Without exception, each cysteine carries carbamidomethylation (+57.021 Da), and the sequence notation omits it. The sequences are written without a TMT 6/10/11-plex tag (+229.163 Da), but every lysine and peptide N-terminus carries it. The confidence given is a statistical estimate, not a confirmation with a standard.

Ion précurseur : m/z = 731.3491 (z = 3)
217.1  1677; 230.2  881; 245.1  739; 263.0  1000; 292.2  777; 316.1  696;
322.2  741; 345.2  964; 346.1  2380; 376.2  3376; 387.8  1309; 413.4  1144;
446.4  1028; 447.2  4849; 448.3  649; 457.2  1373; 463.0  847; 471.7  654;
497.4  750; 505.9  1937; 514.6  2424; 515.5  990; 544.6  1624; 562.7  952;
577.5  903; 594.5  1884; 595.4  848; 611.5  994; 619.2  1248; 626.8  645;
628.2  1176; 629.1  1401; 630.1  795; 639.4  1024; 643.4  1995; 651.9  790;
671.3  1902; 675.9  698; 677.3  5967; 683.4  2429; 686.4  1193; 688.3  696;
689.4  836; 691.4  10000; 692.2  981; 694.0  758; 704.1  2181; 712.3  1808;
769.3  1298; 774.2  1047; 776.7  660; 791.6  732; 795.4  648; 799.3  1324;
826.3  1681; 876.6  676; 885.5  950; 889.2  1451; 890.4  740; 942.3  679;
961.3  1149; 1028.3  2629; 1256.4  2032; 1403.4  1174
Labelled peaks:
691.4 → y4
677.3 → b10++
447.2 → y2
376.2 → y1
514.6 → b8-H3PO4++
643.4 → b4
594.5 → y3
712.3 → b5-H3PO4
629.1 → b10-H3PO4++
457.2 → b7-H3PO4++
692.2 → y4 iso1
345.2 → b1
595.4 → y3 iso1
322.2 → b4++
448.3 → y2 iso1
Candidates, best first:
  DLGQS[Phospho]NSDLDM[Oxidation]PFAK 75%
  DLGQSNS[Phospho]DLDM[Oxidation]PFAK 25%
Too few site-determining ions to place the modification firmly.
Source protein: Liprin-beta-1 (PPFIBP1, Q86W92)
Position in protein: 632-646
Protein's organism: Homo sapiens

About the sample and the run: The sample was prepared from Homo sapiens. Sample conditions: material: liver biopsy; clinical group: chronic hepatitis C virus infection; treatment: before and after direct-acting antiviral therapy mixed in TMT plex. What were the spectra measured on? Orbitrap Fusion. Fragment m/z values are accurate only to about 0.5.